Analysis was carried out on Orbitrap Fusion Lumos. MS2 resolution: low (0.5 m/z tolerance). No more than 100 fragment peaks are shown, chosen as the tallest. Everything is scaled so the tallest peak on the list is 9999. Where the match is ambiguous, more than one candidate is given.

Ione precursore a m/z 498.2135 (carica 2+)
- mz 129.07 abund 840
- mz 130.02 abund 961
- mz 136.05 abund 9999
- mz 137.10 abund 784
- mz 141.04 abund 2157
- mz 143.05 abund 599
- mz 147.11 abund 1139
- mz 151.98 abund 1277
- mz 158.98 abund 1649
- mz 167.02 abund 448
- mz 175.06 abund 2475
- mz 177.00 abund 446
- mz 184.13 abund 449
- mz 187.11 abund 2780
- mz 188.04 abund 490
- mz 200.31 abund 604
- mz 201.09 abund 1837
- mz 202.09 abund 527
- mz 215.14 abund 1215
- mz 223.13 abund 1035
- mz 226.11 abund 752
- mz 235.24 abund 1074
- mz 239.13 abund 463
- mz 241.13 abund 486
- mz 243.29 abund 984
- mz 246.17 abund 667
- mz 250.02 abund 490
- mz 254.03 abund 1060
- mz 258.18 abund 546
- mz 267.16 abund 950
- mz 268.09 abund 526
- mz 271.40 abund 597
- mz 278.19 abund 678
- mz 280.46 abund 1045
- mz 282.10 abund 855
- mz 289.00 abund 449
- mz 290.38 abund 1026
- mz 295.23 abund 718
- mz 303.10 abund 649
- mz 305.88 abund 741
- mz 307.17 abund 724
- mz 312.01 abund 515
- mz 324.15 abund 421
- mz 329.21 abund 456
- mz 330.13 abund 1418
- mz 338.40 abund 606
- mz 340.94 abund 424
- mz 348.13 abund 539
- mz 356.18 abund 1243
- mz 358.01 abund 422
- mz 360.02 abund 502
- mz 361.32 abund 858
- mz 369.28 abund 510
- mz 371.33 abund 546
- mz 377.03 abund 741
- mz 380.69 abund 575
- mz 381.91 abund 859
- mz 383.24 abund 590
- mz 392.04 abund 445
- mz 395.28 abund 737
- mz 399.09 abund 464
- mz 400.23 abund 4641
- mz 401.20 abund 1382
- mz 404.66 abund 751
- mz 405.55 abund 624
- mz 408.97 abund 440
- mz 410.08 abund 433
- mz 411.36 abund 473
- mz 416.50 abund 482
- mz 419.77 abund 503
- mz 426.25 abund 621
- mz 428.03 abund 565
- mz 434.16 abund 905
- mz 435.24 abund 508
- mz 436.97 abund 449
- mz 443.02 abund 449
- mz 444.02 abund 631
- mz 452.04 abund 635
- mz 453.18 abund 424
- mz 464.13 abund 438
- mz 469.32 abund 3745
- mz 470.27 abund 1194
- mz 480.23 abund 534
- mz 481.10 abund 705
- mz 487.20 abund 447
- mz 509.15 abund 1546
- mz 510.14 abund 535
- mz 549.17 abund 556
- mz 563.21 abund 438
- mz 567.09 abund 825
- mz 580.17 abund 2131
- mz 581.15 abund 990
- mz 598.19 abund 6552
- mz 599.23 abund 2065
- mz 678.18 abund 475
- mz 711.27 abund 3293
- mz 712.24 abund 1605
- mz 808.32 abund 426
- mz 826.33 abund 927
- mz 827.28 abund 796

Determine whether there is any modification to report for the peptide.
Yes, the peptide carries phosphorylation on S5.

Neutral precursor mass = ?
Result 994.412 Da; calc: (m/z − 1.00728) × 2.

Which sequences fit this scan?
ADLES[Phospho]PQR
Confidence: 99%

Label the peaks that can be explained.
- a2, 158.98
- y1, 175.06
- b2, 187.11
- y4-H3PO4²⁺, 235.24
- b3-H2O, 282.10
- y2, 303.10
- y3-NH3, 383.24
- y3, 400.23
- y3 iso1, 401.20
- y4-H3PO4, 469.32
- y4-H3PO4 iso1, 470.27
- y4-H2O, 549.17
- y4, 567.09
- y5-H3PO4, 598.19
- y5-H3PO4 iso1, 599.23
- y6-H3PO4, 711.27
- y6-H3PO4 iso1, 712.24
- y7-H3PO4, 826.33

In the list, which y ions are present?
y1, y2, y3 and y4.